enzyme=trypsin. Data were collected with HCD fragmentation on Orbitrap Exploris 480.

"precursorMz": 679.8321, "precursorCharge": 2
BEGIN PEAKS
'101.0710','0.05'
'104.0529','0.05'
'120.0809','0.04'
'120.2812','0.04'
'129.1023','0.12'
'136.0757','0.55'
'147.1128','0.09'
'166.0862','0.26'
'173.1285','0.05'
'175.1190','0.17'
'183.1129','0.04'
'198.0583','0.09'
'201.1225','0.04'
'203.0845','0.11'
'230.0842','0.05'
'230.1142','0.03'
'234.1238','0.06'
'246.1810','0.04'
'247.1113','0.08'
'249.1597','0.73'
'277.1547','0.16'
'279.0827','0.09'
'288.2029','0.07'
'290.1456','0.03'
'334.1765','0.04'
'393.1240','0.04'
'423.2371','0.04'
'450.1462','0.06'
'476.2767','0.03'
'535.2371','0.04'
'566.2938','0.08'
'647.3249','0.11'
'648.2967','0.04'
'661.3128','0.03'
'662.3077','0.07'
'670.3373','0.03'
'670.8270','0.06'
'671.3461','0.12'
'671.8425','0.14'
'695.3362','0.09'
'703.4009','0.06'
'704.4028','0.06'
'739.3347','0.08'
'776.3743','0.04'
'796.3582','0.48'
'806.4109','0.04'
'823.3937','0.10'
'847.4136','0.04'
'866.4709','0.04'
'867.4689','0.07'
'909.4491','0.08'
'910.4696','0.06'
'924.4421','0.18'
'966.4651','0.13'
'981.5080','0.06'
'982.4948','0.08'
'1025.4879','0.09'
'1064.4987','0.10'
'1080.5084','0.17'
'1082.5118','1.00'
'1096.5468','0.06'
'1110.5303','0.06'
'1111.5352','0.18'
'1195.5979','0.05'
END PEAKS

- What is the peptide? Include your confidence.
  YIGTTQEYIDR
Match confidence: 99%

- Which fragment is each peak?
  101.07,imm(Q)
136.08,imm(Y)
175.12,y1
230.11,int TQ
249.16,a2
277.15,b2
290.15,y2
334.18,b3
566.29,y4
670.83,prec-H2O^2+
695.34,y5
823.39,y6
924.44,y7
1025.49,y8
1064.50,y9-H2O
1082.51,y9
1195.60,y10
Likely co-fragmented peptide: M[Oxidation]MNGIGGSGDFTR/2 at m/z 679.79, with b2 279.08, b3 393.12, y3 423.24, b4 450.15, y7 739.33, y8 796.36, y9 909.45, y10 966.47, y11 1080.51